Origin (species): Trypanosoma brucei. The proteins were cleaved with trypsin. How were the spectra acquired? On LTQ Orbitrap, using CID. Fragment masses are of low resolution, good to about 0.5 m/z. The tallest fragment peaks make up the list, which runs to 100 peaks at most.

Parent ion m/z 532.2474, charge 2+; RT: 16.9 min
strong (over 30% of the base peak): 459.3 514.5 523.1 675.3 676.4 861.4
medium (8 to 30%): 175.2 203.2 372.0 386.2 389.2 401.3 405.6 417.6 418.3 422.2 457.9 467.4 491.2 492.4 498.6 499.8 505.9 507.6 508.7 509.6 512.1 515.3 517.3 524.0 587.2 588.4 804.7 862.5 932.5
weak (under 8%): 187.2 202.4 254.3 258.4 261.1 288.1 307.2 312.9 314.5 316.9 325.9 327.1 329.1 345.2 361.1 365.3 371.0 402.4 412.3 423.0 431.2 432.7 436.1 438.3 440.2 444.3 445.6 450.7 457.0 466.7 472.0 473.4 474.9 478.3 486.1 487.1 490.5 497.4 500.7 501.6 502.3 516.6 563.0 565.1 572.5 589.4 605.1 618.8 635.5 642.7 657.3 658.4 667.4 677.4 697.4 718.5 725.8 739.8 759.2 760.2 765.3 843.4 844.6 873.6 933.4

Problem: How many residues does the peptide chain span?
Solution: The peptide has 10 residues.

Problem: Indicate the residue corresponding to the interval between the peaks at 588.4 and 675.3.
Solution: Difference 86.9, in line with serine (S) (residue mass 87.0).

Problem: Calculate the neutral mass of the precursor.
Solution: A neutral mass of 1062.480 Da follows from (m/z − 1.00728) × 2.

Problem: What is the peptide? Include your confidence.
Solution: MAGESEGNLR 0.99

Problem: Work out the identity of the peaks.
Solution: 175.2: y(1) or a(2) | 203.2: b(2) | 389.2: b(4) | 459.3: y(4) | 523.1: prec-H2O(2+) | 587.2: b(6)-H2O | 588.4: y(5) | 589.4: y(5)+i | 658.4: y(6)-NH3 | 675.3: y(6) | 676.4: y(6)+i | 843.4: y(8)-H2O | 844.6: y(8)-H2O+i | 861.4: y(8) | 862.5: y(8)+i | 932.5: y(9) | 933.4: y(9)+i

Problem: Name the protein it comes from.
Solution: Valosin-containing protein homolog (Tb10.70.1190, Q38B27), residues 267 to 276.

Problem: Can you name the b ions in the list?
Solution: b2 and b4.

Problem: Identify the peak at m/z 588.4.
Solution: m/z 588.4 is labelled y(5), which refers to the last 5 residues (EGNLR), charge 1+.